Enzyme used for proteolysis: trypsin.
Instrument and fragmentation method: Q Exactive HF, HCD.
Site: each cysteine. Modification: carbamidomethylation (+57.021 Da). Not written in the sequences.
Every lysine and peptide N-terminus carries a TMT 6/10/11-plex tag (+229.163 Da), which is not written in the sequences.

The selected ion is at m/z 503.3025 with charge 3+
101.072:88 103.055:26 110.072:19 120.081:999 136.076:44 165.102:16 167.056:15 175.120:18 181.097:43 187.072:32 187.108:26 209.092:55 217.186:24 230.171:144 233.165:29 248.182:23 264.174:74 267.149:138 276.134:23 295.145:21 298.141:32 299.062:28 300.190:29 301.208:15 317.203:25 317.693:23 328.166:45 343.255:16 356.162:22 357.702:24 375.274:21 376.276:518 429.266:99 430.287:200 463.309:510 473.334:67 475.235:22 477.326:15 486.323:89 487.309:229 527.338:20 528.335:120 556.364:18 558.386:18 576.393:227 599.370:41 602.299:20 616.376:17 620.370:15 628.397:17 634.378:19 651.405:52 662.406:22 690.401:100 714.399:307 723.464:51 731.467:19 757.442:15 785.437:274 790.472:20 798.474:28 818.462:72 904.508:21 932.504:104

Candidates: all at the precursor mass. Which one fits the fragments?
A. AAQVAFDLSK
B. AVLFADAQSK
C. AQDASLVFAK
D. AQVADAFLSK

D

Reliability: confident
Assigned peaks: 101.07 [imm(Q)] | 120.08 [imm(F)] | 187.07 [internal-AD] | 230.17 [whole tag] | 301.21 [b1] | 376.28 [y1] | 429.27 [b2] | 463.31 [y2] | 528.34 [b3] | 558.39 [y3-H2O] | 576.39 [y3] | 599.37 [b4] | 714.40 [b5] | 723.46 [y4] | 757.44 [a6] | 785.44 [b6] | 904.51 [a7] | 932.50 [b7]